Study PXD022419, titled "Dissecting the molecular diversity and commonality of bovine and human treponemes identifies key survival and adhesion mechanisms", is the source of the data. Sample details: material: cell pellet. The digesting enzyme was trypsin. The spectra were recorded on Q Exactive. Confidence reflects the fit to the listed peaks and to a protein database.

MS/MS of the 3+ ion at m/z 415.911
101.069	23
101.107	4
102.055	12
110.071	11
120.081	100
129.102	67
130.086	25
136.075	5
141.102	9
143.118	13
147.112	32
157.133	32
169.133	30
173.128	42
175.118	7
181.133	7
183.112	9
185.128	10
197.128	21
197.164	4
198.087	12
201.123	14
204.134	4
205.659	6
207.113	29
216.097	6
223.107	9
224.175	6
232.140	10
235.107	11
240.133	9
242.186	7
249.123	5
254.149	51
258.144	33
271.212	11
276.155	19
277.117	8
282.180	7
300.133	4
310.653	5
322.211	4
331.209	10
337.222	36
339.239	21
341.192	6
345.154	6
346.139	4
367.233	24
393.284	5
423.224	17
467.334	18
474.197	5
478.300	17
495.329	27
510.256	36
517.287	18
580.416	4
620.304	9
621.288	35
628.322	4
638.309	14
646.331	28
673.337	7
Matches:
1) KLPVGIQSFEK [0.98]
Modified residues: none | Theoretical neutral mass: 1244.7129 Da | Backbone bonds with an ion: 8 of 10
Labelled peaks:
101.069	23 = unassigned
101.107	4 = a1
102.055	12 = imm(E)
110.071	11 = unassigned
120.081	100 = imm(F)
129.102	67 = y1-H2O
130.086	25 = y1-NH3
136.075	5 = unassigned
141.102	9 = unassigned
143.118	13 = unassigned
147.112	32 = y1
157.133	32 = unassigned
169.133	30 = unassigned
173.128	42 = unassigned
175.118	7 = unassigned
181.133	7 = unassigned
183.112	9 = unassigned
185.128	10 = unassigned
197.128	21 = unassigned
197.164	4 = unassigned
198.087	12 = unassigned
201.123	14 = unassigned
204.134	4 = unassigned
205.659	6 = unassigned
207.113	29 = unassigned
216.097	6 = unassigned
223.107	9 = unassigned
224.175	6 = b2-H2O
232.140	10 = unassigned
235.107	11 = unassigned
240.133	9 = unassigned
242.186	7 = b2
249.123	5 = unassigned
254.149	51 = int. PVG
258.144	33 = y2-H2O
271.212	11 = unassigned
276.155	19 = y2
277.117	8 = unassigned
282.180	7 = unassigned
300.133	4 = unassigned
310.653	5 = y5-H2O^2
322.211	4 = b3-NH3
331.209	10 = unassigned
337.222	36 = unassigned
339.239	21 = b3
341.192	6 = unassigned
345.154	6 = unassigned
346.139	4 = unassigned
367.233	24 = int. LPVG
393.284	5 = unassigned
423.224	17 = y3
467.334	18 = a5
474.197	5 = unassigned
478.300	17 = b5-NH3
495.329	27 = b5
510.256	36 = y4
517.287	18 = unassigned
580.416	4 = unassigned
620.304	9 = y5-H2O
621.288	35 = y5-NH3
628.322	4 = unassigned
638.309	14 = y5
646.331	28 = unassigned
673.337	7 = unassigned